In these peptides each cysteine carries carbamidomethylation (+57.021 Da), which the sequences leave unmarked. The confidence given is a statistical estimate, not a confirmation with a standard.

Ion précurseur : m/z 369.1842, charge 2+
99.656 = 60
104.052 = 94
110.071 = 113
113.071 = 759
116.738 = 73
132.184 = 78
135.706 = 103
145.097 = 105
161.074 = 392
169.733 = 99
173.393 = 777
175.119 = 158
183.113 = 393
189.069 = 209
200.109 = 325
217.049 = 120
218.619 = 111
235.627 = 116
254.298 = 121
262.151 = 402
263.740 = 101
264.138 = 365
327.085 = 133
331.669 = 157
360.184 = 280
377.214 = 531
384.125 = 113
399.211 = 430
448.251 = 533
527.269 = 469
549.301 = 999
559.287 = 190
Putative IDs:
#1 GMTATTR: 0.98
Modified residues: none
Elemental formula: C28H52N10O11S
Calculated mass: 736.3538 Da
Explained intensity: 34%
Bonds covered: 4 of 6
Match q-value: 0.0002
From protein: T4-like virus tail tube protein gp19 (FEAC_09130, A0A0D8FVS7)
Protein's organism: Ferrimicrobium acidiphilum
Precursor neutral mass: 736.354 Da
Stretches of unproven order: G1-M2
Interpreted peaks:
175.119 → y1
377.214 → y3
448.251 → y4
549.301 → y5
189.069 → b2
331.669 → y6-H2O^2
161.074 → a2
104.052 → imm. M

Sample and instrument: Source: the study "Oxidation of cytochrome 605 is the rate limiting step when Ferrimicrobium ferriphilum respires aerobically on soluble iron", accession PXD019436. Sample organism: Ferrimicrobium acidiphilum DSM 19497. Recorded for this sample: run type: fraction series; strain: DSM 19497; material: cells; fraction: basic reverse phase fraction 12. Digestion enzyme: trypsin. Spectra were acquired by HCD fragmentation; the instrument was Orbitrap Fusion.